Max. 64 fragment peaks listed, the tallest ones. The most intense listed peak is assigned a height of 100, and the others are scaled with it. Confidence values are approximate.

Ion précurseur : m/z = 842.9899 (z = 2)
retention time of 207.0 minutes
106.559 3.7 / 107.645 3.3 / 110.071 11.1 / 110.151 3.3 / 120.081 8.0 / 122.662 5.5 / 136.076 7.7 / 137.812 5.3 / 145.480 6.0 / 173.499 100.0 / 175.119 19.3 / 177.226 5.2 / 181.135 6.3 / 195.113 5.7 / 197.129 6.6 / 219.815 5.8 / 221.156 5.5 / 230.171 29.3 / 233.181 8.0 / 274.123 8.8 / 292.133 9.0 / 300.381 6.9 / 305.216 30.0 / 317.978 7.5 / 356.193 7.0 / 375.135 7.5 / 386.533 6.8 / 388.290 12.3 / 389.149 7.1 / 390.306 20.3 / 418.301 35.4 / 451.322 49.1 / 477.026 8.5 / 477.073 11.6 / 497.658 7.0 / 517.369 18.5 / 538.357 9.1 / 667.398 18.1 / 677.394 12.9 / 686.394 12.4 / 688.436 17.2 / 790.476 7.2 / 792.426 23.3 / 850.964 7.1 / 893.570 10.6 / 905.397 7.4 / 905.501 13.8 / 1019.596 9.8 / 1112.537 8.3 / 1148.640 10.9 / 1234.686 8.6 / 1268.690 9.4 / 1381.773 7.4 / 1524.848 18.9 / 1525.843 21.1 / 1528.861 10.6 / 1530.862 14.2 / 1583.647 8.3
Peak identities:
305.216,intact tag
375.135,int VC(cam)D
389.149,int C(cam)DL
390.306,a1
418.301,b1
451.322,y1
517.369,b2
538.357,y2
667.398,y3
677.394,b3
792.426,b4
893.570,y5
905.501,b5
1234.686,b8
Potential peptides: {"(tmtpro)-IVC(cam)DLIESK(tmtpro)": 0.99}
Modified residues: a TMTpro tag on the N-terminus, carbamidomethylation on C3 and a TMTpro tag on K9
Calculated mass: 1683.9726 Da
Mass error: -4.4 ppm
Intensity explained: 35%
Backbone bonds with an ion: 8 of 8
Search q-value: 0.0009
From protein: Unconventional myosin-Ie (Myo1e, E9Q634)
Protein positions: 445-453
Neutral mass: 1683.965 Da

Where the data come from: The analysed material came from Mus musculus. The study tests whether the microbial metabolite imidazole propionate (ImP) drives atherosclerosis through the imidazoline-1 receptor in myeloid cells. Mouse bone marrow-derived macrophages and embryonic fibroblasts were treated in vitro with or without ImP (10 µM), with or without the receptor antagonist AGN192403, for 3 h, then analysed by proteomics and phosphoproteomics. Digestion enzyme: trypsin. Fragmentation: HCD; instrument: Orbitrap Fusion.